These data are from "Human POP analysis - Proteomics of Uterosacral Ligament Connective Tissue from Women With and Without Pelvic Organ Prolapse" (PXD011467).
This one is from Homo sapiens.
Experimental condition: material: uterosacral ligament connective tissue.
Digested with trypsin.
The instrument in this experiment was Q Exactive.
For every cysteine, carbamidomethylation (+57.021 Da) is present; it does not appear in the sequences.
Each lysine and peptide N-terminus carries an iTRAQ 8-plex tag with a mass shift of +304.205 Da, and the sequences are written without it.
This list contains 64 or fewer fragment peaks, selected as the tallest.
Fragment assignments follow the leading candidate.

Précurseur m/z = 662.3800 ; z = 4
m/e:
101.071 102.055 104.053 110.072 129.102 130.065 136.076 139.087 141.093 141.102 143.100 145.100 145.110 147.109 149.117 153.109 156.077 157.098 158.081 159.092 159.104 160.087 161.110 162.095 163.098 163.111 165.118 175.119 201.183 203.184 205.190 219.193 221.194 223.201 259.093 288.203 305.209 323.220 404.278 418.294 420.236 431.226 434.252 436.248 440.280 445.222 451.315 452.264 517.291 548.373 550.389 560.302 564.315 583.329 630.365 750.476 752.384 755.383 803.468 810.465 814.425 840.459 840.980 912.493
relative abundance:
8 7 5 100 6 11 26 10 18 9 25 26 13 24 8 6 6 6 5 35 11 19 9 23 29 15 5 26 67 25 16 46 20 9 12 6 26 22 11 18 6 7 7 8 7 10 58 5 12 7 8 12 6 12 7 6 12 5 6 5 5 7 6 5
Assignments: y1 = 451.315, y2 = 550.389, b1 = 434.252, b5 = 752.384, b6^2 = 445.222, b9^3 = 517.291, b10^3 = 560.302, immonium E = 102.055, immonium H = 110.072, tag ion = 305.209
Assignment: EFGGGHIKDELFGTVK (90%)
Modifications: only the fixed ones; Theoretical neutral mass: 2645.4945 Da; Precursor mass error: -1.4 ppm; Explained intensity: 25%; Bonds covered: 7 of 15; Species: Homo sapiens; Neutral mass: 2645.491 Da; Stretches of unproven order: F2-G5, I7-D9, L11-T14